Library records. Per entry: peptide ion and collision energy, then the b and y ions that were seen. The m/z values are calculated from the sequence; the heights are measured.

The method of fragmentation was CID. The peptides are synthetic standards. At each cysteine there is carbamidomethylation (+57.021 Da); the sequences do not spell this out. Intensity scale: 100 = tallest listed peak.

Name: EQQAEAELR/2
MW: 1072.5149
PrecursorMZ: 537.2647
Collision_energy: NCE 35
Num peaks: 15
175.119 8 y1
258.108 4 b2
288.203 34 y2
386.167 2 b3
408.714 24 y7 2+
417.246 40 y3
457.204 1 b4
488.283 100 y4
586.247 3 b5
617.325 67 y5
657.284 1 b6
688.362 45 y6
786.326 3 b7
816.421 22 y7
899.411 1 b8

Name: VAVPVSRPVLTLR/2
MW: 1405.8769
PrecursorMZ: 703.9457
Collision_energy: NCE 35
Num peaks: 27
270.181 6 b3
288.203 9 y2
349.732 2 y6 2+
367.234 6 b4
389.251 8 y3
403.748 2 b8 2+
427.782 5 y7 2+
466.302 3 b5
471.298 5 y8 2+
502.335 8 y4
553.334 3 b6
569.359 100 y10 2+
601.403 6 y5
616.890 3 b12 2+
618.893 29 y11 2+
654.411 17 y12 2+
698.456 74 y6
709.436 9 b7
806.488 3 b8
854.557 3 y7
905.557 9 b9
941.589 6 y8
1018.641 14 b10
1040.657 3 y9
1119.688 20 b11
1137.710 17 y10
1232.772 69 b12

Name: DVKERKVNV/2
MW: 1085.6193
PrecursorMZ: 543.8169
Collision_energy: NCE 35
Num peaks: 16
215.103 5 b2
232.129 5 y2
331.198 1 y3
378.722 4 b6 2+
428.256 21 b7 2+
436.769 53 y7 2+
459.293 2 y4
472.240 6 b4
485.277 36 b8 2+
486.303 100 y8 2+
615.394 11 y5
628.341 3 b5
744.436 14 y6
756.436 6 b6
855.505 13 b7
872.531 6 y7

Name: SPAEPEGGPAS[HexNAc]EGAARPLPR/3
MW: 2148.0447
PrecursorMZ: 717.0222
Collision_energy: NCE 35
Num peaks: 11
256.129 2 b3
385.256 11 y3
419.256 1 y8 2+
611.267 2 b6
668.289 1 b7
741.389 2 y13 2+
769.900 7 y14 2+
837.505 3 y8
882.905 100 b17 2+
947.469 6 y17 2+
982.987 6 y18 2+

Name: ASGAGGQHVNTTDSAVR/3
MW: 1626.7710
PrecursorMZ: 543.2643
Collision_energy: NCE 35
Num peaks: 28
159.076 2 b2
216.098 4 b3
287.135 10 b4
344.156 2 b5
345.224 1 y3
375.193 1 y7 2+
383.186 2 b9 2+
401.178 2 b6
432.257 8 y4
440.207 3 b10 2+
481.749 5 y9 2+
490.731 34 b11 2+
529.237 2 b7
547.283 2 y5
550.278 2 y10 2+
598.768 3 b13 2+
614.307 3 y11 2+
642.818 17 y12 2+
648.331 6 y6
666.295 1 b8
671.329 90 y13 2+
706.847 15 y14 2+
727.337 8 b16 2+
735.358 100 y15 2+
749.379 4 y7
765.364 1 b9
778.874 12 y16 2+
863.422 4 y8